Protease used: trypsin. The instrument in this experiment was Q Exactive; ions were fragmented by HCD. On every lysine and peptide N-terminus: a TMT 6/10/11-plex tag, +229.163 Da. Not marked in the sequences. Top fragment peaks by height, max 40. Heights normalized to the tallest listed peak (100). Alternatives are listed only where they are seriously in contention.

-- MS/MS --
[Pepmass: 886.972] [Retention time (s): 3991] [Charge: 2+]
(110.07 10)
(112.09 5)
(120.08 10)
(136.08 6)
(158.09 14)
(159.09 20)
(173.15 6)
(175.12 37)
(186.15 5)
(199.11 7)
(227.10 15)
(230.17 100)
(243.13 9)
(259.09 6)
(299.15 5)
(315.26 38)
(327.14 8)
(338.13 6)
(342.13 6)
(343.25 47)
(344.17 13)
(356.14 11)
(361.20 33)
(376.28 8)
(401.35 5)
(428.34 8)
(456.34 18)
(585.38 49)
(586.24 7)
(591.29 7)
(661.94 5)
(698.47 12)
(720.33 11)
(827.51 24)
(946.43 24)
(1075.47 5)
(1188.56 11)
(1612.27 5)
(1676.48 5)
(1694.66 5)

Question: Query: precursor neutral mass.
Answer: 1771.929 Da = 2 × (m/z − 1.00728).

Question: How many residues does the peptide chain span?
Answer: It has 12 residues.

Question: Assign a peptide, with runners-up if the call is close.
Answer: {"LIEIEPEETEWR": 0.99}

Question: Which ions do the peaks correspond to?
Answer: 175.12 -> y1+, 361.20 -> y2+, 591.29 -> y4+, 720.33 -> y5+, 946.43 -> y7+, 1075.47 -> y8+, 1188.56 -> y9+, 343.25 -> b1+, 456.34 -> b2+, 585.38 -> b3+, 698.47 -> b4+, 827.51 -> b5+, 158.09 -> y1-NH3+, 344.17 -> y2-NH3+, 315.26 -> a1+, 428.34 -> a2+, 199.11 -> int. EP-CO, 227.10 -> int. EP, 243.13 -> int. IE, 259.09 -> int. EE, 338.13 -> int. EPE-H2O, 356.14 -> int. EPE, 586.24 -> int. PEETE, 112.09 -> imm. R-NH3, 159.09 -> imm. W, 230.17 -> tag ion

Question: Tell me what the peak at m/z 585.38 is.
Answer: The ion observed at m/z 585.38 is b3+. It represents the first 3 residues (LIE), charge 1+.

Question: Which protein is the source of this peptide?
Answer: Chloroplast lumen common family protein (KIW84_031785, A0A9D5B0S9, Pisum sativum), residues 171 to 182.

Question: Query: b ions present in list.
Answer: b1, b2, b3, b4 and b5.

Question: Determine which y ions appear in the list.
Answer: y1, y2, y4, y5, y7, y8 and y9.